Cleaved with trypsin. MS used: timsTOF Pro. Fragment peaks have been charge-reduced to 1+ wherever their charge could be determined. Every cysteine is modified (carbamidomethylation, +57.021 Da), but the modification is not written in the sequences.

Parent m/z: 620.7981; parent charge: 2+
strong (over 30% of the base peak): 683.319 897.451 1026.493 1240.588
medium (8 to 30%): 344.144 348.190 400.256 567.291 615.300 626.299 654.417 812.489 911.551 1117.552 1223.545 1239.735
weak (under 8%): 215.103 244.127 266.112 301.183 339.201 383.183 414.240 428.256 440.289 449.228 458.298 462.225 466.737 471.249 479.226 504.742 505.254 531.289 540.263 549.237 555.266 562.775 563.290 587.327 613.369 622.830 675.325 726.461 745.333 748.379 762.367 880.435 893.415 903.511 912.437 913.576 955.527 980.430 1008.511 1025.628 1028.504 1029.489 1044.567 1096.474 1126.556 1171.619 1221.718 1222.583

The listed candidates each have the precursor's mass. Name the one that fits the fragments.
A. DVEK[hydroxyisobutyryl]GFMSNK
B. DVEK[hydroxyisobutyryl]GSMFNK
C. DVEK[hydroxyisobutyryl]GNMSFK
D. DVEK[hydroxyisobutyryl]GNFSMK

A, sequence DVEK[hydroxyisobutyryl]GFMSNK. Tally of matched b and y ions: 14 for A, 10 for B, 9 for C and 9 for D.

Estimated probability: 0.90
Matched peaks: 215.103 b2; 244.127 y2-NH3; 344.144 b3; 348.190 y3; 449.228 y7²⁺; 479.226 y4; 504.742 y8-H2O²⁺; 540.263 b4-H2O; 563.290 y9²⁺; 615.300 b5; 626.299 y5; 683.319 y6; 745.333 b6-NH3; 762.367 b6; 880.435 y7-NH3; 893.415 b7; 897.451 y7; 980.430 b8; 1026.493 y8; 1240.588 precursor